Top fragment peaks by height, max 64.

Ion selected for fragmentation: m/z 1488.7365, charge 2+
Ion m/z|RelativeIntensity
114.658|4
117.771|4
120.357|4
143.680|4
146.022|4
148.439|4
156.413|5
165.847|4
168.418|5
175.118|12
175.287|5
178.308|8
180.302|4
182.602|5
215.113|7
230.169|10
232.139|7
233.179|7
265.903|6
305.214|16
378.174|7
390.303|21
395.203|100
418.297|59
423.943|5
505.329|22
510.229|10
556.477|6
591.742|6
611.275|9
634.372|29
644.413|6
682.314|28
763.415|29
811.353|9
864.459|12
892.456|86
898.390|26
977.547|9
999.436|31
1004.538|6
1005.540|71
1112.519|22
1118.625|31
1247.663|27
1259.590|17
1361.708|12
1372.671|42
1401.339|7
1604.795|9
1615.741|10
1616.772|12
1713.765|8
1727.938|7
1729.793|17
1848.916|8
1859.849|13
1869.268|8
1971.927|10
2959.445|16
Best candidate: (tmtpro)-LSEEEILENQDLFLTSEATDYGR
Match confidence: high, 99%
Calculated mass: 2975.4572 Da
Precursor mass error: +0.4 ppm
Matched intensity: 80%
Taxon: Mus musculus
Measured neutral mass: 2975.458 Da
Peak labels:
y1: 175.118
y2: 232.139
y3: 395.203
y4: 510.229
y5: 611.275
y6: 682.314
y7: 811.353
y8: 898.390
y9: 999.436
y10: 1112.519
y11: 1259.590
y12: 1372.671
y15: 1729.793
y17: 1971.927
b1: 418.297
b2: 505.329
b3: 634.372
b4: 763.415
b5: 892.456
b6: 1005.540
b7: 1118.625
b8: 1247.663
b9: 1361.708
b11: 1604.795
y2-NH3: 215.113
y3-NH3: 378.174
a1: 390.303
a5: 864.459
a6: 977.547
whole tag: 305.214

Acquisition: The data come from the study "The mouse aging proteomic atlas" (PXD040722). Species: Mus musculus. Experimental condition: strain: C57BL/6J; genotype: wild type; mixed in run: ages 6, 15, 24 and 30 months. The peptides result from digestion with trypsin. Data were collected on Orbitrap Fusion Lumos.